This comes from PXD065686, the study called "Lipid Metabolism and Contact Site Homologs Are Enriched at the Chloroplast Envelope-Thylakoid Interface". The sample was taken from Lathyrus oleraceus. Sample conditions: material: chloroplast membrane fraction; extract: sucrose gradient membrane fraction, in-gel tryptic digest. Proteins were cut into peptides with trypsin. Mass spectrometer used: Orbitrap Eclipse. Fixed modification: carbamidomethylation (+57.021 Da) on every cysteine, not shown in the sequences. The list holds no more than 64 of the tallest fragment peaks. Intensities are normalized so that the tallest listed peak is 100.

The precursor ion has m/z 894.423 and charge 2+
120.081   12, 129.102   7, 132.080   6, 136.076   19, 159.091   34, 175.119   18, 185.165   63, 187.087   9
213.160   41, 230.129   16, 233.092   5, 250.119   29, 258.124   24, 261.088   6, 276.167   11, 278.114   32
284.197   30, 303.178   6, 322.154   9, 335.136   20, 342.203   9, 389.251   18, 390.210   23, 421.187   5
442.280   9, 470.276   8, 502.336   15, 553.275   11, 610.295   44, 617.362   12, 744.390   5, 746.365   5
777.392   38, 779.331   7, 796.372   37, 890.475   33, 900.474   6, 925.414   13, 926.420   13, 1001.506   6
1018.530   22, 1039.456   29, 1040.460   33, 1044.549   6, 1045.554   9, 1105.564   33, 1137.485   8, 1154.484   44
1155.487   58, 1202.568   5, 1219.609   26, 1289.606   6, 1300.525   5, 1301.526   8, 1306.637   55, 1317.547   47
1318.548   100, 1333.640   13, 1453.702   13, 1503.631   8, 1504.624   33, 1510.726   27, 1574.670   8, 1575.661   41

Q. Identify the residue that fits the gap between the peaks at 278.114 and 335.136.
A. The gap is 57.022, which matches glycine (G), residue mass 57.021.

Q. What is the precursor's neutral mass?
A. (m/z − 1.00728) × 2 = 1786.831 Da.

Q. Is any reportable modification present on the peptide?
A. Nope.

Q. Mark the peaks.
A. 175.119 -> y1 +R | 276.167 -> y2 +T | 389.251 -> y3 +I | 502.336 -> y4 +I | 617.362 -> y5 +D | 777.392 -> y6 +C | 890.475 -> y7 +L | 1018.530 -> y8 +Q | 1105.564 -> y9 +S | 1219.609 -> y10 +N | 1306.637 -> y11 +S | 1453.702 -> y12 +F | 1510.726 -> y13 +G | 278.114 -> b2 +NY | 335.136 -> b3 +G | 1001.506 -> y8-NH3 | 1202.568 -> y10-NH3 | 1289.606 -> y11-NH3 | 261.088 -> b2-NH3 | 250.119 -> a2 | 342.203 -> internal-DII | 120.081 -> Imm-F | 136.076 -> Imm-Y

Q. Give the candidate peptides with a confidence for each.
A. NYGFSNSQLCDIITR
ID confidence: 0.99

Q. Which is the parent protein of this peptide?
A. mTERF protein (KIW84_030751, A0A9D4XPB4, Pisum sativum), residues 114 to 128.

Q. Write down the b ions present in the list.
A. b2 and b3.

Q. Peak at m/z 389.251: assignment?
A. It is y3 at m/z 389.251: the last 3 residues (ITR), charge 1+.

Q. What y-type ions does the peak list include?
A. y1, y2, y3, y4, y5, y6, y7, y8, y9, y10, y11, y12 and y13.